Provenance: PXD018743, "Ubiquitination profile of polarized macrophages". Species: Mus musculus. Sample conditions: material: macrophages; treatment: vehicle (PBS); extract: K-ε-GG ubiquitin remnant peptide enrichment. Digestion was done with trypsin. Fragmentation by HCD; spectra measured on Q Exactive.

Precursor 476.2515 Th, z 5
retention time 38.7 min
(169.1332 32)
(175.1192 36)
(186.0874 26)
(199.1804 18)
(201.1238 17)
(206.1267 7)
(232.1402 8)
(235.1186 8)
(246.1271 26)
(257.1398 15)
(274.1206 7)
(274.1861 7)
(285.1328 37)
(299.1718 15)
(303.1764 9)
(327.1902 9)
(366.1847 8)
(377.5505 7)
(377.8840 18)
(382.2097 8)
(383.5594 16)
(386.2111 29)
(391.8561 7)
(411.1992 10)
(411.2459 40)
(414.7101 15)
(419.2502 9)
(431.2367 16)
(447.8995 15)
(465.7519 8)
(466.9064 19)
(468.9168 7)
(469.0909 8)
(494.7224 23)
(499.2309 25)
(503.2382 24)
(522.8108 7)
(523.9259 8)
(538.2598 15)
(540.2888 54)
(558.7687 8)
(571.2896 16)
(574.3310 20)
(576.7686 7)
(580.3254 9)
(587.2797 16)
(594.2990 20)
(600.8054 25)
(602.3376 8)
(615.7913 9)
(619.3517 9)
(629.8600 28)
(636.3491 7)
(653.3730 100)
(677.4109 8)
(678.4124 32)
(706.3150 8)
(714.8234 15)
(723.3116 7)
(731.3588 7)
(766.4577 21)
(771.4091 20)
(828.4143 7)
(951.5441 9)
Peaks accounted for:
  175.1192 y1 +R
  274.1861 y2 +V
  411.2459 y3 +H
  206.1267 y3++
  540.2888 y4 +E
  653.3730 y5 +I
  327.1902 y5++
  766.4577 y6 +I
  419.2502 y7++ +A
  951.5441 y8 +N
  574.3310 y10++ +PV
  285.1328 b2 +HF
  499.2309 b4 +VD
  494.7224 b8++
  615.7913 b9++ +K(+114.04)
  636.3491 y5-NH3
  257.1398 a2
  299.1718 internal-NAI
  382.2097 internal-PVNA
Call: HFVDSHHQK(+114.04)PVNAIIEHVR
How sure: 0.99
Runners-up: n/a
Elemental formula: C105H161N35O29 | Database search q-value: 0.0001 | Organism: Mus musculus | Precursor neutral mass: 2376.221 Da